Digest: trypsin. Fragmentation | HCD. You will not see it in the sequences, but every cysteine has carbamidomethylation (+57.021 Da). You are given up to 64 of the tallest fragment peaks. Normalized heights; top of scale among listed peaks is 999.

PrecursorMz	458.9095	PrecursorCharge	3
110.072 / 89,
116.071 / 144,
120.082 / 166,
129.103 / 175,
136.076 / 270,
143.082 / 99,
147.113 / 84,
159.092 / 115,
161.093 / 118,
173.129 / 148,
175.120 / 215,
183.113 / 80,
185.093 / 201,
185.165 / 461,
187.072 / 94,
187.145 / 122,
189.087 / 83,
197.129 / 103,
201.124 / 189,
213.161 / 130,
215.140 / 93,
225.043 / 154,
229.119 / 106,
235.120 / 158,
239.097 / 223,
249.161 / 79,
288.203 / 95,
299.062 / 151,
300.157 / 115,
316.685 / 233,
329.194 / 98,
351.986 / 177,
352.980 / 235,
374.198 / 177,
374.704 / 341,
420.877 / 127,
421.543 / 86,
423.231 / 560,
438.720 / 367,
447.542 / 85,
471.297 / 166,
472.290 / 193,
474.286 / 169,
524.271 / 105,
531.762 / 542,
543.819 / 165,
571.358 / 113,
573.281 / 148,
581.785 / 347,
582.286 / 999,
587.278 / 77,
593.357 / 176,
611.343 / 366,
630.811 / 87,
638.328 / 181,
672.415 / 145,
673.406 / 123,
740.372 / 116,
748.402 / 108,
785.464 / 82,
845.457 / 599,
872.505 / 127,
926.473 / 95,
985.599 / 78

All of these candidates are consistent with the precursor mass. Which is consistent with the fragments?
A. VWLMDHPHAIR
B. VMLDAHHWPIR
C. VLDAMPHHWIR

C, VLDAMPHHWIR.

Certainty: confident, 99%
Fragment annotation: y6 845.457 | y6++ 423.231 | a2 185.165 | y4 611.343 | y9++ 581.785 | y5++ 374.704 | y1 175.120 | y10++ 638.328 | y3 474.286 | b2 213.161 | int(LDA) 300.157 | imm(W) 159.092 | y5 748.402 | y8++ 524.271 | y2 288.203 | imm(H) 110.072